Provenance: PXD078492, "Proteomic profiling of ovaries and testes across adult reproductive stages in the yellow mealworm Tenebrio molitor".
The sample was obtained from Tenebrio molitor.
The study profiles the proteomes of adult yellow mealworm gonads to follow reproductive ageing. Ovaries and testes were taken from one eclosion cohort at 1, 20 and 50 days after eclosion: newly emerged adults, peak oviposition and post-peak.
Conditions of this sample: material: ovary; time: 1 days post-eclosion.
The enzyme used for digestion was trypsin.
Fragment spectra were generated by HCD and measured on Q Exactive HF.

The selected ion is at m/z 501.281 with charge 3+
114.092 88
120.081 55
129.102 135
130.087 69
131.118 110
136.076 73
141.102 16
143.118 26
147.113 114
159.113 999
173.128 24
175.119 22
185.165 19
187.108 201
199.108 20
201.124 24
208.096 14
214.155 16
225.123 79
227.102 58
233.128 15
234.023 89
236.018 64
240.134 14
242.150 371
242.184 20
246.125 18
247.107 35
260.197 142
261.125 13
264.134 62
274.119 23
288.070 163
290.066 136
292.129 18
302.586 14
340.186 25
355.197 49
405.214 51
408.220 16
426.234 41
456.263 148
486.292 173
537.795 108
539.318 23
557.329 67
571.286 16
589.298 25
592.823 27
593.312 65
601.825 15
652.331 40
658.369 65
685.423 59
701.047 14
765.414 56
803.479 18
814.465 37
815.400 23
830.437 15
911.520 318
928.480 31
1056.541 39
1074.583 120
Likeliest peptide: SVLQYPEKAPEIK
Confidence in the match: very high, 99%
Also possible: n/a
Modifications: none | Elemental formula: C69H112N16O21 | Share of listed intensity explained: 75% | Bonds covered: 10 of 12 | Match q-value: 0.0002 | Source protein: ATP synthase subunit d, mitochondrial (GEV33_005226, A0A8J6LE00) | Residues: 41-53 | Organism: Tenebrio molitor | Precursor neutral mass: 1500.821 Da | Order taken from the database: S1-V2, P10-E11
Ions assigned:
  129.102 y1-H2O
  130.087 y1-NH3
  136.076 immonium Y
  147.113 y1
  159.113 a2
  187.108 b2
  199.108 internal PE-CO
  214.155 internal LQ-CO
  227.102 internal PE
  233.128 internal YP-CO
  242.150 internal LQ
  260.197 y2
  261.125 internal YP
  264.134 internal QY-CO
  292.129 internal QY
  340.186 internal PEI
  355.197 internal PEK
  405.214 internal LQY
  426.234 internal PEKA
  456.263 y8 2+
  486.292 y4
  537.795 y9 2+
  539.318 y5-H2O
  557.329 y5
  592.823 y10-H2O 2+
  593.312 y10-NH3 2+
  601.825 y10 2+
  652.331 internal PEKAPE
  658.369 y11 2+
  685.423 y6
  814.465 y7
  911.520 y8
  928.480 b8-NH3
  1074.583 y9